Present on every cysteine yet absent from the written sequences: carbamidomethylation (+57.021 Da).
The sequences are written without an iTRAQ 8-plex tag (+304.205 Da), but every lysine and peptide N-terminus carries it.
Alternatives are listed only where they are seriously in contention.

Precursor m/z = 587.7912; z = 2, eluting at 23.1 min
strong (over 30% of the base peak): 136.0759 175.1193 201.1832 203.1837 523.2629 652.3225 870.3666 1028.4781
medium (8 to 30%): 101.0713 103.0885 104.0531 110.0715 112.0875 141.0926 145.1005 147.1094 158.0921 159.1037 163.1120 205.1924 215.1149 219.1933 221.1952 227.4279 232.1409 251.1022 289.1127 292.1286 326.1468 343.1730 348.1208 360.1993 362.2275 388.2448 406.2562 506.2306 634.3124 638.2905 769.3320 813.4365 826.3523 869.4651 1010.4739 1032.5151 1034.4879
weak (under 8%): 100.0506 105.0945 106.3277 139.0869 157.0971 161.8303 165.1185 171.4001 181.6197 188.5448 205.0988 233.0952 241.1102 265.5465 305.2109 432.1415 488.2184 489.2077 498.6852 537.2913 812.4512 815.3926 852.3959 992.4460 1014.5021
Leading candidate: TMDYQGR, probability 0.99
Mods: only the fixed ones
Chemical formula: C42[13C]7H79N14[15N]O16S
Calculated mass: 1173.5755 Da
Intensity explained: 39%
Backbone bonds with an ion: 6 of 6
Observed mass: 1173.568 Da
Cleavage: one end was not made by the enzyme
Fragment assignments: 101.0713 = imm Q; 104.0531 = imm M; 112.0875 = imm R-NH3; 136.0759 = imm Y; 158.0921 = y1-NH3; 175.1193 = y1; 215.1149 = y2-NH3; 232.1409 = y2; 305.2109 = tag ion; 343.1730 = y3-NH3; 360.1993 = y3; 523.2629 = y4; 634.3124 = b3-H2O; 638.2905 = y5; 652.3225 = b3; 769.3320 = y6; 815.3926 = b4

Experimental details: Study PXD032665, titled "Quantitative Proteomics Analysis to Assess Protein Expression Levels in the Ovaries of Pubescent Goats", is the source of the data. Source species: Capra hircus. Sample conditions: strain: Anhui white goat; material: ovary; itraq mix: prepubertal and pubertal ovaries. Enzyme used for proteolysis: trypsin. Analysis was carried out on Q Exactive HF.